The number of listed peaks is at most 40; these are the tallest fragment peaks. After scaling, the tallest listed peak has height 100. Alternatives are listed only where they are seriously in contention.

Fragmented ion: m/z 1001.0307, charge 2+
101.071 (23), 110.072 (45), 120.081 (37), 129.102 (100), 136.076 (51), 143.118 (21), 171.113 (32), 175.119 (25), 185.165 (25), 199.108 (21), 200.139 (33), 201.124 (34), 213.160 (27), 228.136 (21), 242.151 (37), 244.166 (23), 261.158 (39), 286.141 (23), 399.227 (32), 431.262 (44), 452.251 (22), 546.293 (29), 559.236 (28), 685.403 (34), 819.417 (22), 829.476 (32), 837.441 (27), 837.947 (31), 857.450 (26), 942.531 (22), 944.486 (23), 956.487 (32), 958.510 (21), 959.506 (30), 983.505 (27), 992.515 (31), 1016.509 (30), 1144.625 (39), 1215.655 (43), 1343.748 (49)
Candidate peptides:
1) ATGDDVVKASVEAVIDGINK	firm
PTMs: none | Elemental formula: C85H145N23O32 | Mass error: +2.1 ppm | Backbone bonds with an ion: 10 of 19 | Protein: 2-isopropylmalate synthase (leuA, Q6LYC8) | Organism: Methanococcus maripaludis | Measured neutral mass: 2000.047 Da
Labelled peaks: 129.102: y1-H2O | 261.158: y2 | 286.141: internal IDG | 399.227: internal VEAV | 431.262: y4 | 546.293: y5 | 559.236: b6 | 829.476: y8 | 857.450: b9 | 944.486: b10 | 956.487: y19-H2O 2+ | 958.510: y9 | 992.515: prec-NH3 2+ | 1144.625: y11 | 1215.655: y12 | 1343.748: y13

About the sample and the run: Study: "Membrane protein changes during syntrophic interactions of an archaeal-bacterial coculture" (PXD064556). The study covers Nitratidesulfovibrio vulgaris str. Hildenborough and Methanococcus maripaludis S2. The sample: treatment: monoculture; material: whole cells; medium: CCMA medium, anaerobic, 37 °C; time: stationary phase. The digestion used trypsin. The fragmentation method was HCD, and the measurements were made on Orbitrap Exploris 480.